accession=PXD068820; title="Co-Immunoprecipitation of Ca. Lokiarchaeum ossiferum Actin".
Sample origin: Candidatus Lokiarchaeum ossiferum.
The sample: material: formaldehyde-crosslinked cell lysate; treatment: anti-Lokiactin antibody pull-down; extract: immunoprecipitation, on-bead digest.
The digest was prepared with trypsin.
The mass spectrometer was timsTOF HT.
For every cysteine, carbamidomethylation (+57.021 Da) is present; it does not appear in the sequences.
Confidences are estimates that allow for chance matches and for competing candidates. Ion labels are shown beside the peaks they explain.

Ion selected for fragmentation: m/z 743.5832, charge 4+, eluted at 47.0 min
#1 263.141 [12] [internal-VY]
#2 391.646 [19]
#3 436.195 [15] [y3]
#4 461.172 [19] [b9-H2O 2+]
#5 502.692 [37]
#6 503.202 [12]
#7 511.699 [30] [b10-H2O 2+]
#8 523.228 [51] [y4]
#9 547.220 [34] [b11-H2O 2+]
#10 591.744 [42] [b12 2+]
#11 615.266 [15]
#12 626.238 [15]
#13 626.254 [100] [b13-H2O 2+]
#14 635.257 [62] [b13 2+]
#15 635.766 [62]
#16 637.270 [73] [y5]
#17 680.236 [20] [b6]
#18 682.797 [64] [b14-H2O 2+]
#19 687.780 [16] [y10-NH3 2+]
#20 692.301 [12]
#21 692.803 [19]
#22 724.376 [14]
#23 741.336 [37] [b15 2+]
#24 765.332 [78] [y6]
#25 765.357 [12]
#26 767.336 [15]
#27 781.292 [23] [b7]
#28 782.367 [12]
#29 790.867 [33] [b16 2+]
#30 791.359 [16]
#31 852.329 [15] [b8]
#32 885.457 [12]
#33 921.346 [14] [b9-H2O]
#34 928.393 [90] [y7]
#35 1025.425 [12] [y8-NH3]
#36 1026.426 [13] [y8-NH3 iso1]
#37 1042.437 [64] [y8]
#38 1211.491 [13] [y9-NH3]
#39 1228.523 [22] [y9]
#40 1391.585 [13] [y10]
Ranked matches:
* HHCGMGTASTAASIVVYWNYQNSTCR	confident
Theoretical neutral mass: 2970.2960 Da; Cleavages seen: 14 of 25; Protein's organism: Achromobacter lyticus; Precursor neutral mass: 2970.304 Da; Cleavage: one end was not made by the enzyme